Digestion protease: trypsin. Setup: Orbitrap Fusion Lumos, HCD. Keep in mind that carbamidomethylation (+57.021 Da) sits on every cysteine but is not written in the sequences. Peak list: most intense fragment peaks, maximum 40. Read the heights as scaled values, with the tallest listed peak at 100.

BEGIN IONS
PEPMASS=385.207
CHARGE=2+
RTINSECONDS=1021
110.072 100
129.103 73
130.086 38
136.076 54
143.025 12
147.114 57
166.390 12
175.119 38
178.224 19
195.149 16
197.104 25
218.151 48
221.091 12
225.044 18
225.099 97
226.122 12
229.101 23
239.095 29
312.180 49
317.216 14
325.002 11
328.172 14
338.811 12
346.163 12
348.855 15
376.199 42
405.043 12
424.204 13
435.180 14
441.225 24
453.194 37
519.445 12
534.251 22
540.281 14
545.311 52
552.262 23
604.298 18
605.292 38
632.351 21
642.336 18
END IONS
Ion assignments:
147.114  y1
218.151  y2
317.216  y3
545.311  y5
632.351  y6
225.099  b2
453.194  b4
552.262  b5
129.103  y1-H2O
130.086  y1-NH3
435.180  b4-H2O
534.251  b5-H2O
605.292  b6-H2O
197.104  a2
376.199  precursor-H2O(2+)
229.101  int. PM
328.172  int. PMV
110.072  immonium H
Ranking: {"HSPMVAK": "99%"}
Mods: none; Chemical formula: C33H56N10O9S; Monoisotopic mass: 768.3952 Da; Intensity explained: 63%; Cleavages seen: 5 of 6; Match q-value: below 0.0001; Precursor neutral mass: 768.399 Da; Residues whose order the peaks leave open: P3-M4